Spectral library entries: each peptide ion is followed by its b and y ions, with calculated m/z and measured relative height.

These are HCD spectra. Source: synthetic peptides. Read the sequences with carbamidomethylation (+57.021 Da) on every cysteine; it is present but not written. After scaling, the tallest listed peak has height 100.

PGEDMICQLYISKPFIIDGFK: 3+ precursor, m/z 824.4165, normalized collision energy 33
147.113 17 [y1]; 155.081 19 [b2]; 284.124 21 [b3]; 294.181 6 [y2]; 351.203 37 [y3]
399.151 37 [b4]; 466.230 18 [y4]; 468.763 9 [y8++]; 530.192 29 [b5]; 532.811 1 [y9++]
579.314 19 [y5]; 632.869 2 [y11++]; 643.276 27 [b6]; 692.398 11 [y6]; 714.400 6 [y12++]
770.942 3 [y13++]; 803.306 10 [b7]; 839.466 9 [y7]; 914.987 9 [y15++]; 931.365 27 [b8]
936.519 100 [y8]; 971.529 7 [y16++]; 1037.049 3 [y17++]; 1044.449 28 [b9]; 1064.614 12 [y9]
1094.563 4 [y18++]; 1151.646 37 [y10]; 1187.595 8 [y20++]; 1207.512 12 [b10]; 1264.730 20 [y11]
1320.596 5 [b11]; 1407.628 1 [b12]; 1427.793 14 [y12]; 1540.877 4 [y13]

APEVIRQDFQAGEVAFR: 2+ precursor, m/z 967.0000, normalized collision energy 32
175.119 80 [y1]; 298.140 40 [b3]; 397.208 40 [b4]; 492.293 40 [y4]; 818.434 60 [y14++]
909.479 100 [b8]; 1024.521 100 [y9]; 1267.607 20 [y11]; 1441.707 20 [b13]

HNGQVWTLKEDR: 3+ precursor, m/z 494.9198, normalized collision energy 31
175.119 51 [y1]; 219.098 2 [b4++]; 252.109 39 [b2]; 268.632 2 [b5++]; 274.145 14 [y4++]
290.146 33 [y2]; 309.131 3 [b3]; 330.687 15 [y5++]; 361.672 11 [b6++]; 381.211 23 [y6++]
412.196 6 [b7++]; 419.188 47 [y3]; 437.189 54 [b4]; 468.738 1 [b8++]; 474.251 24 [y7++]
523.785 8 [y8++]; 532.785 1 [b9++]; 536.258 92 [b5]; 547.283 84 [y4]; 587.814 5 [y9++]
597.307 7 [b10++]; 616.325 29 [y10++]; 654.820 7 [b11++]; 660.367 68 [y5]; 673.347 39 [y11++]
722.337 16 [b6]; 761.415 100 [y6]; 823.385 10 [b7]; 936.469 6 [b8]; 947.495 41 [y7]
1046.563 10 [y8]

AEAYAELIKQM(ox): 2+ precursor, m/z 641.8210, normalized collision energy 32
166.053 8 [y1]; 201.087 100 [b2]; 272.124 69 [b3]; 294.112 22 [y2]; 422.207 82 [y3]
435.187 16 [b4]; 506.225 4 [b5]; 535.291 38 [y4]; 635.267 5 [b6]; 648.375 27 [y5]
748.351 4 [b7]; 777.417 31 [y6]; 848.455 39 [y7]; 1011.518 12 [y8]; 1082.555 7 [y9]

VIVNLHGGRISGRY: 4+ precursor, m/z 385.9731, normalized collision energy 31
182.081 1 [y1]; 213.160 10 [b2]; 334.846 15 [y9+++]; 372.540 6 [y10+++]; 404.725 2 [y7++]
410.555 11 [y11+++]; 433.236 36 [y8++]; 443.578 19 [y12+++]; 481.272 3 [y13+++]; 482.236 3 [y4]
501.765 60 [y9++]; 558.307 40 [y10++]; 595.320 3 [y5]; 615.329 100 [y11++]; 664.863 24 [y12++]

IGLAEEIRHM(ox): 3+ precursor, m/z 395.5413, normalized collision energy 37
166.053 28 [y1]; 171.113 100 [b2]; 286.652 4 [y4++]; 303.112 19 [y2]; 351.174 5 [y5++]
415.695 9 [y6++]; 451.213 12 [y7++]; 459.213 27 [y3]; 507.755 1 [y8++]; 572.297 37 [y4]
701.340 43 [y5]; 830.383 33 [y6]; 901.420 37 [y7]